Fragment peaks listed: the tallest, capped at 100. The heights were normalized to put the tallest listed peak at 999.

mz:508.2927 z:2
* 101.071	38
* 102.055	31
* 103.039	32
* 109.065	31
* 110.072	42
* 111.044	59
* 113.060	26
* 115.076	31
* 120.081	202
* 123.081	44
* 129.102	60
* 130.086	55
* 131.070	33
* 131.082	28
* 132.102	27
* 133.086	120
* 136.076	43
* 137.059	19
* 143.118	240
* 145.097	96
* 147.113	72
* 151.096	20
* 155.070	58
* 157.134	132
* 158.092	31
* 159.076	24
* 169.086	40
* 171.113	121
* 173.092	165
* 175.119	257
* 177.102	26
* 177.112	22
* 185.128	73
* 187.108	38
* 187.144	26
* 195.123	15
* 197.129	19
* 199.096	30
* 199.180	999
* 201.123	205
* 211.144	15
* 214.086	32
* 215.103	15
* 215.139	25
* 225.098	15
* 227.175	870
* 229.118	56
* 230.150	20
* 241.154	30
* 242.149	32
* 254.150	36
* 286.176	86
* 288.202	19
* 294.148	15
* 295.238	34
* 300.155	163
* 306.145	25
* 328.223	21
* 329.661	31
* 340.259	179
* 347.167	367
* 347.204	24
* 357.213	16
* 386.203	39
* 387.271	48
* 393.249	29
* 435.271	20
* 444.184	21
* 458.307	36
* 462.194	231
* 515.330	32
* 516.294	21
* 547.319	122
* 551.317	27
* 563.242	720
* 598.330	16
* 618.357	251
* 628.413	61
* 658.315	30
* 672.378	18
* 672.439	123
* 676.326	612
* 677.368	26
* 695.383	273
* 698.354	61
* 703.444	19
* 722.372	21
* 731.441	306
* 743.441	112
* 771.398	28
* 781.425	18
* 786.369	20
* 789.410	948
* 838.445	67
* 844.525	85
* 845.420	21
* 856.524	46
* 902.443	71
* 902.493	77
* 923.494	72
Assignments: 175.12 (y1); 347.17 (y3); 462.19 (y4); 563.24 (y5); 676.33 (y6); 789.41 (y7); 902.49 (y8); 227.18 (b2); 340.26 (b3); 158.09 (y1-NH3); 444.18 (y4-H2O); 658.32 (y6-H2O); 329.66 (y6-H2O^2); 771.40 (y7-H2O); 386.20 (y7-H2O^2); 199.18 (a2); 187.14 (int LT-CO); 197.13 (int LT-H2O); 215.14 (int LT); 328.22 (int LLT)
Proposed sequence: LLLLTN(deam)GDR (near certain)
Modified residues: deamidation on N6
Precursor mass error: -0.1 ppm
Intensity explained: 53%
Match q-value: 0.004
Organism: Homo sapiens
Observed mass: 1014.571 Da

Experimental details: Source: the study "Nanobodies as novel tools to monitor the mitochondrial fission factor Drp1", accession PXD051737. The sample was sourced from Homo sapiens. The protease here was trypsin. Mass spectrometer used: Q Exactive HF. Fragments with a clear isotope pattern were recalculated as singly charged ions.